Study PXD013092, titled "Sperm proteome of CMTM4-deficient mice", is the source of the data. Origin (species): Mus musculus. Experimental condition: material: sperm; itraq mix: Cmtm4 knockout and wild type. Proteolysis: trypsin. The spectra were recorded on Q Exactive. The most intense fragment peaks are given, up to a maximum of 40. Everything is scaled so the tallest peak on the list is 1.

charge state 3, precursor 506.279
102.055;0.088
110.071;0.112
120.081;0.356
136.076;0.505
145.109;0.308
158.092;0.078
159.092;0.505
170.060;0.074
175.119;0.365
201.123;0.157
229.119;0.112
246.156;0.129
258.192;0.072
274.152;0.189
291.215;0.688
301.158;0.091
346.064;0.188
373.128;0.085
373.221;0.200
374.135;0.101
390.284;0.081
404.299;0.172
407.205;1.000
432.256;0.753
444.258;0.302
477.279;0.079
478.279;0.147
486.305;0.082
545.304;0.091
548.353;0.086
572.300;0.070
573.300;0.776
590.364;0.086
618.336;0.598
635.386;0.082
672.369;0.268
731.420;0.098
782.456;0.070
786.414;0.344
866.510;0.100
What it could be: {"(+144.10)-EVAEVNLWGTVR": "99%"}
Modified residues: an iTRAQ 4-plex tag on the N-terminus
Chemical formula: C65[13C]3H109N18[15N]O20
Calculated monoisotopic mass: 1515.8167 Da
Share of listed intensity explained: 56%
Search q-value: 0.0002
Precursor neutral mass: 1515.815 Da
Matched peaks:
m/z 102.055: immonium E
m/z 145.109: intact tag
m/z 158.092: y(1)-NH3
m/z 159.092: immonium W
m/z 175.119: y(1)
m/z 201.123: TV internal
m/z 229.119: EV internal
m/z 246.156: a(1)
m/z 274.152: b(1)
m/z 301.158: y(5)-NH3++
m/z 373.221: b(2)
m/z 432.256: y(4)
m/z 444.258: b(3)
m/z 545.304: a(4)
m/z 573.300: b(4)
m/z 618.336: y(5)
m/z 672.369: b(5)
m/z 731.420: y(6)
m/z 786.414: b(6)